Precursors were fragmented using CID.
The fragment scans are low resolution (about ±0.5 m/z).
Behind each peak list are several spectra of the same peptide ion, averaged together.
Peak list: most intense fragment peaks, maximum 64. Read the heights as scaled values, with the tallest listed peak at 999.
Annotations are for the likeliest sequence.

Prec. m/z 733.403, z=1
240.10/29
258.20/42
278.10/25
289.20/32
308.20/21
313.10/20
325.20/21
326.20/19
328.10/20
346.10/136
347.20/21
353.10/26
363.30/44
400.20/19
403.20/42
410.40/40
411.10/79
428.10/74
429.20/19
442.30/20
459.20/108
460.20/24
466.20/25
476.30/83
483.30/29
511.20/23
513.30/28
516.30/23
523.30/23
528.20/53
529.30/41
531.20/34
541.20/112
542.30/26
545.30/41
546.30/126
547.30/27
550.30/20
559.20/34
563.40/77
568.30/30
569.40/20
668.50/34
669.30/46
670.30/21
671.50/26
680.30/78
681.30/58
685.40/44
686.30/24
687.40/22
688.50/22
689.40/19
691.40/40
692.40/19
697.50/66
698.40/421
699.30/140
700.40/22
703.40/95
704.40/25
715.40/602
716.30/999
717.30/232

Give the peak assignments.
y4 at 476.30 | y3-NH3 at 346.10 | y4-NH3 at 459.20 | y5-NH3 at 546.30 | b6-H2O at 541.20 | prec-H2O at 715.40 | prec-NH3 at 716.30 | y4-NH3 13C at 460.20 | b6-H2O 13C at 542.30 | y5-NH3 13C at 547.30

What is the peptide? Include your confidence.
  GLSLGMR [0.99]

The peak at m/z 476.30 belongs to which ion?
The signal at m/z 476.30 is annotated y4: the last 4 residues (LGMR), charge 1+.

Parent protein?
DNA-directed RNA polymerase subunit alpha (rpoA, P0A7Z4), residues 311 to 317.

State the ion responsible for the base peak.
Peak at m/z 716.30, assigned prec-NH3: the whole peptide after loss of ammonia.

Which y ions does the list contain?
y4.